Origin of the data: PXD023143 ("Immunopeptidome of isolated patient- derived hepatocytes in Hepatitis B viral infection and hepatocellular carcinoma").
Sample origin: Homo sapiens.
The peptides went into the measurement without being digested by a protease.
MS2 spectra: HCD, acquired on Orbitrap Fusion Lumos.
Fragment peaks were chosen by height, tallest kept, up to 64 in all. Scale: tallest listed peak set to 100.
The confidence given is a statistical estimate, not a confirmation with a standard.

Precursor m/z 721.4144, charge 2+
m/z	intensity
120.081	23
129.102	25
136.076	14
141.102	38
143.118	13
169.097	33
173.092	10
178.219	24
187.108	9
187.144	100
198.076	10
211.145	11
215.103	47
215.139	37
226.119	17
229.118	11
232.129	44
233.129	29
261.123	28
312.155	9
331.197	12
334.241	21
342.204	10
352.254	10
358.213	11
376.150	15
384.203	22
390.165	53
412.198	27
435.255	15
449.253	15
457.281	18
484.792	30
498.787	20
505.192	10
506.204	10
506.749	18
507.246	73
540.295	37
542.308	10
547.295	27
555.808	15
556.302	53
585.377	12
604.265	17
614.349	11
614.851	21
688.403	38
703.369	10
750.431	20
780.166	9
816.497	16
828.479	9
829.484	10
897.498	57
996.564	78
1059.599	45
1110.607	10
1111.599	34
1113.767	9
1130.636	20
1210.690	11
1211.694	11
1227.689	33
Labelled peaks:
120.08 Imm-F
187.14 a2
215.10 y2-NH3
215.14 b2
226.12 int PAG
232.13 y2
331.20 y3
358.21 int PLF
412.20 int PAGW
457.28 int PLFV
540.30 int PAGWK
614.35 y11 2+
688.40 y6
816.50 y7
1059.60 y9
1130.64 y10
1210.69 b11
1211.69 b11 iso1
1227.69 y11
Interpretation: TLPAGWKPLFVNV
Reliability: 0.99
Modified residues: none; Chemical formula: C71H108N16O16; Mass error: +0.9 ppm; Share of listed intensity explained: 36%; Backbone bonds with an ion: 7 of 12; Protein match: Carbamoyl-phosphate synthase [ammonia], mitochondrial (CPS1, P31327); Protein positions: 344-356; Taxon: Homo sapiens; Neutral mass: 1440.814 Da; Order not fixed by the main ion series: T1-L2, G5-W6, P8-F10, N12-V13